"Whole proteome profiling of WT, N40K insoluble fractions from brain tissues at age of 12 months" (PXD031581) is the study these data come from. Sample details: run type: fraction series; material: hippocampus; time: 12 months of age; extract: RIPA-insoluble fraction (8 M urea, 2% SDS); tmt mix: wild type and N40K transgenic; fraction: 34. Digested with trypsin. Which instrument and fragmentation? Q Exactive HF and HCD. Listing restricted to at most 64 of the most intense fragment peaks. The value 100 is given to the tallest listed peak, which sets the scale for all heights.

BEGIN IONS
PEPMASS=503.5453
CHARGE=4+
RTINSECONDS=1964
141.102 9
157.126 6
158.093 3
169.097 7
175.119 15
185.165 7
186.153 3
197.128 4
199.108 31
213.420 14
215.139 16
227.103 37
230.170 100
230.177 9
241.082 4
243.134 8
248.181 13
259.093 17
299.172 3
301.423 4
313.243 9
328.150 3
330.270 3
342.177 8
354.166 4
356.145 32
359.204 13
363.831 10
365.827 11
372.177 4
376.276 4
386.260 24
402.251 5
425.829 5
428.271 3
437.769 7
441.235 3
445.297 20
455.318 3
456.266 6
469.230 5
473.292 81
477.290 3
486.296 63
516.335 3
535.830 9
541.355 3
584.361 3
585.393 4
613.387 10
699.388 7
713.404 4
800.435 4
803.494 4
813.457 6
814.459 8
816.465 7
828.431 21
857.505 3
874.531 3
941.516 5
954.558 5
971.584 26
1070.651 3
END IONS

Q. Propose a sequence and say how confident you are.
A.
#1 DK[TMT6plex]PEEIVPASK[TMT6plex]PSR, 99%

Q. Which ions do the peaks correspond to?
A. 158.093 -> y1-NH3 | 175.119 -> y1 | 230.170 -> cleaved tag | 342.177 -> y3-NH3 | 354.166 -> int. EEI-H2O | 356.145 -> int. PEE | 359.204 -> y3 | 372.177 -> int. EEI | 402.251 -> y5 2+ | 437.769 -> y6 2+ | 445.297 -> a2 | 456.266 -> b2-NH3 | 469.230 -> int. PEEI | 473.292 -> b2 | 477.290 -> y7-H2O 2+ | 486.296 -> y7 2+ | 516.335 -> int. ASK[TMT6plex] | 535.830 -> y8 2+ | 584.361 -> int. K[TMT6plex]PE | 613.387 -> int. PASK[TMT6plex] | 699.388 -> b4 | 713.404 -> int. K[TMT6plex]PEE | 800.435 -> a5 | 803.494 -> y5 | 828.431 -> b5 | 857.505 -> y6-NH3 | 874.531 -> y6 | 941.516 -> b6 | 954.558 -> y7-NH3 | 971.584 -> y7 | 1070.651 -> y8